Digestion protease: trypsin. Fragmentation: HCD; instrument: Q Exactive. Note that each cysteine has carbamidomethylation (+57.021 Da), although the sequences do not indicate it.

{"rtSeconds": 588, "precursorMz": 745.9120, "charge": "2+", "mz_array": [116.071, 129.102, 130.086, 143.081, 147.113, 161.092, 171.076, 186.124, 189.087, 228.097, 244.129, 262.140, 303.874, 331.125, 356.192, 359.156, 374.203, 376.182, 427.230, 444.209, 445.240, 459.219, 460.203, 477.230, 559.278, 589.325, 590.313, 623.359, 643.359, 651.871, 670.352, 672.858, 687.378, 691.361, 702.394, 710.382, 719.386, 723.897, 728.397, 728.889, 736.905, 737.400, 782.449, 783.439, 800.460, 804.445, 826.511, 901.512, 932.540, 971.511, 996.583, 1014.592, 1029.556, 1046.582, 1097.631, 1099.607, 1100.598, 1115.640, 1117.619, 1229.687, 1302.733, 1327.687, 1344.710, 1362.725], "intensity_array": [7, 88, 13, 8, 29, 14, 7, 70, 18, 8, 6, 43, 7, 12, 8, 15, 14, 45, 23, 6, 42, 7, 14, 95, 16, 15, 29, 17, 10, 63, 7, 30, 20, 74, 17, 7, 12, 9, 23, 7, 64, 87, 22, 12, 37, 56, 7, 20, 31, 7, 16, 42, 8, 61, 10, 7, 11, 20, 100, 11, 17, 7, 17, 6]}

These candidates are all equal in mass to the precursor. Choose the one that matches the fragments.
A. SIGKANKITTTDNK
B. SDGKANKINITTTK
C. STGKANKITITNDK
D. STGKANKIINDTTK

Choice C (STGKANKITITNDK).

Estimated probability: 99%
Peaks accounted for: 147.113 -> y1 | 262.140 -> y2 | 376.182 -> y3 | 477.230 -> y4 | 590.313 -> y5 | 691.361 -> y6 | 804.445 -> y7 | 932.540 -> y8 | 1046.582 -> y9 | 1117.619 -> y10 | 623.359 -> y11++ | 1302.733 -> y12 | 651.871 -> y12++ | 702.394 -> y13++ | 189.087 -> b2 | 374.203 -> b4 | 445.240 -> b5 | 559.278 -> b6 | 687.378 -> b7 | 800.460 -> b8 | 901.512 -> b9 | 1014.592 -> b10 | 1115.640 -> b11 | 1229.687 -> b12 | 1344.710 -> b13 | 672.858 -> b13++ | 129.102 -> y1-H2O | 130.086 -> y1-NH3 | 244.129 -> y2-H2O | 359.156 -> y3-NH3 | 459.219 -> y4-H2O | 460.203 -> y4-NH3 | 1029.556 -> y9-NH3 | 1099.607 -> y10-H2O | 1100.598 -> y10-NH3 | 643.359 -> y12-NH3++ | 171.076 -> b2-H2O | 228.097 -> b3-H2O | 356.192 -> b4-H2O | 427.230 -> b5-H2O | 670.352 -> b7-NH3 | 782.449 -> b8-H2O | 783.439 -> b8-NH3 | 996.583 -> b10-H2O | 1097.631 -> b11-H2O | 1327.687 -> b13-NH3 | 161.092 -> a2 | 736.905 -> precursor-H2O++ | 737.400 -> precursor-NH3++ | 186.124 -> int GK | 331.125 -> int TND | 444.209 -> int ITND